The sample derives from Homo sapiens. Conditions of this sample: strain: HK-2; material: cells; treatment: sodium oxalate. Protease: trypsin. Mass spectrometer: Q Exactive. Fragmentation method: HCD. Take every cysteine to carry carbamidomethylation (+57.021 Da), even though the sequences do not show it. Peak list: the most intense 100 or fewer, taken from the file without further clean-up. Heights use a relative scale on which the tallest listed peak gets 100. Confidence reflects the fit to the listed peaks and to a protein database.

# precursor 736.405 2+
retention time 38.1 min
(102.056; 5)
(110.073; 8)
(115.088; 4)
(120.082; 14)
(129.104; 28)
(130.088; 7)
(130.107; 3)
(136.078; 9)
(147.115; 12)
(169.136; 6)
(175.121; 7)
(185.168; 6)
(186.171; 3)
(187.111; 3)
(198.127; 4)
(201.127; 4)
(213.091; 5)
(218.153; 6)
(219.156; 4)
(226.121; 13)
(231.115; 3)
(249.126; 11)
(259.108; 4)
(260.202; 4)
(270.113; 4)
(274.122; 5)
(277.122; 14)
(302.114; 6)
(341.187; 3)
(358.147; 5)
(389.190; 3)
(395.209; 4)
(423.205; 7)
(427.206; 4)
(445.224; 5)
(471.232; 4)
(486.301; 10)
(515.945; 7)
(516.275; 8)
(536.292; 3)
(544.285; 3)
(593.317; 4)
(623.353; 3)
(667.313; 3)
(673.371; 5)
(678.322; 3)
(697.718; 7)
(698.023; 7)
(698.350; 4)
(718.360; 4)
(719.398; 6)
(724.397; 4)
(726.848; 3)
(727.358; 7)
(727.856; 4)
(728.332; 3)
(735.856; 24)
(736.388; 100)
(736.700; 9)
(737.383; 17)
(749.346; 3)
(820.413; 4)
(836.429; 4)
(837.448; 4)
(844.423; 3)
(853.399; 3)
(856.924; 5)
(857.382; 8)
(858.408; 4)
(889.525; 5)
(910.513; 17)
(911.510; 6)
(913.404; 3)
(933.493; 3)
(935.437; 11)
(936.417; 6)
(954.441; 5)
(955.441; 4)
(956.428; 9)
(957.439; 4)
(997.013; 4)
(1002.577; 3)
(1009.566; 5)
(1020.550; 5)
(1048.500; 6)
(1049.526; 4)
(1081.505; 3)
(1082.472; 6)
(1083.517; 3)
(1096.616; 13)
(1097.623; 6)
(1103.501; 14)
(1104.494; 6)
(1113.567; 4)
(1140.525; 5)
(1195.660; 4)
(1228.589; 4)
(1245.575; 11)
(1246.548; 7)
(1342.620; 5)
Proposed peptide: EFVSVSVTHPELK
Match confidence: very strong, 99%
Other possibilities: none in contention
PTMs: none | Molecular formula: C67H106N16O21 | Observed mass: 1470.795 Da | Residues whose order the peaks leave open: E1-F2, S6-V7, P10-E11
Assignments: a1 102.06; Imm-H 110.07; Imm-F 120.08; y1-H2O 129.10; y1-NH3 130.09; y1-H2O iso1 130.11; y1 147.12; a2 249.13; b2-H2O 259.11; y2 260.20; b2 277.12; y4 486.30; b5-H2O 544.29; y5 623.35; y6 724.40; y8 910.51; y8 iso1 911.51; y9 1009.57; y10 1096.62; y10 iso1 1097.62; y11 1195.66